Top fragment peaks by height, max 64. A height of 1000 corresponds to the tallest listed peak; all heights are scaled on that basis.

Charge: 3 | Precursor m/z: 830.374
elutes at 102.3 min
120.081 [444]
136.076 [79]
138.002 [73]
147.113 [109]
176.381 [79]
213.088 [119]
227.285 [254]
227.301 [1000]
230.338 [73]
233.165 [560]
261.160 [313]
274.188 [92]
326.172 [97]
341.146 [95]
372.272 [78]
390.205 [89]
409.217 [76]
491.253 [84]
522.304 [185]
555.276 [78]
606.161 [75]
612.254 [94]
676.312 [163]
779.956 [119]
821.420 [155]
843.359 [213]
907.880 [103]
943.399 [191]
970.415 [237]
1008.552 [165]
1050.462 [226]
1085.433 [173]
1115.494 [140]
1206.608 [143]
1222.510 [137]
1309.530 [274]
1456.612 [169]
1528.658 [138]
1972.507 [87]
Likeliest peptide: LFETLAESAAFSHDC[Methylthio]PSDLYAR, confident
Modifications: methylthio (MMTS) blocking on C15; Chemical formula: C109H161N27O36S2; Calculated monoisotopic mass: 2488.1039 Da; Explained intensity: 53%; Bond coverage: 14 of 21; Residues whose order the peaks leave open: L1-F2, S8-A10, P16-D18, Y20-R22
Peak assignments:
y3 409.217
y4 522.304
y7 821.420
y8 970.415
y9 1085.433
y10 1222.510
y11 1309.530
y12 1456.612
y15²⁺ 843.359
y16²⁺ 907.880
y17²⁺ 943.399
y19²⁺ 1050.462
b2 261.160
b3 390.205
b4 491.253
a2 233.165
immonium F 120.081
immonium Y 136.076

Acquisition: The sample comes from Arabidopsis thaliana. The sample: strain: Col-0; material: seedlings, 7-day-old; extract: streptavidin pull-down of biotinylated proteins, on-bead trypsin digest. Digestion of the proteins employed trypsin. Recorded with HCD fragmentation (instrument: Orbitrap Exploris 480).